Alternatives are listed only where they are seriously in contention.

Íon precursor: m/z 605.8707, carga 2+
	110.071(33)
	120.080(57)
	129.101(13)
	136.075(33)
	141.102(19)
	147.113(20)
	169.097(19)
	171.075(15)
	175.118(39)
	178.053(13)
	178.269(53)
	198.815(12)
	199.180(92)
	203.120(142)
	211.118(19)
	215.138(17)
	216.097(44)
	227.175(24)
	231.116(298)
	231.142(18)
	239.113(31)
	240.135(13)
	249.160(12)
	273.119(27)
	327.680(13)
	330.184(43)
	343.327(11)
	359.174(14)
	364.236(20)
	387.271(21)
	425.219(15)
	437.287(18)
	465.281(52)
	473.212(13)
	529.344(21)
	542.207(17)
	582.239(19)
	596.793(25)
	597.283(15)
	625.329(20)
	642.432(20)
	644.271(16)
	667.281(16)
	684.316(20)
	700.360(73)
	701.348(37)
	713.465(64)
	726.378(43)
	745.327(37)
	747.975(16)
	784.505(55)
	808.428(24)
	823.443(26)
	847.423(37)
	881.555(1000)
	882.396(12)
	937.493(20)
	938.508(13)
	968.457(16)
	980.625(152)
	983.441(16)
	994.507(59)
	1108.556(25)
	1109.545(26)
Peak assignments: y1+ +R = 175.118 | y4+ +K[Formyl]VV = 529.344 | y5+ +L = 642.432 | y6+ +A = 713.465 | y7+ +A = 784.505 | y8+ +P = 881.555 | y9+ +V = 980.625 | b2+ +MV = 231.116 | b3+ +V = 330.184 | a2+ = 203.120 | int. PA-CO = 141.102 | int. PA = 169.097 | int. PAA = 240.135
Possible identities:
#1 MVVPAALK[Formyl]VVR	0.90
Mods: formylation on K8; Chemical formula: C55H99N15O13S; Theoretical neutral mass: 1209.7267 Da; Error: +0.1 ppm; Matched intensity: 58%; Backbone bonds with an ion: 7 of 10; Neutral mass: 1209.727 Da

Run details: Sampled organism(s): Mus musculus. Recorded for this sample: strain: GC-1 spermatogonial cell line; material: cell lysate; extract: anti-Flag immunoprecipitation, in-gel digest. The enzyme used for digestion was trypsin. Tandem mass spectra were obtained on Orbitrap Fusion Lumos. The peak lists were processed by MaxQuant, which moves fragments of known charge to their 1+ m/z.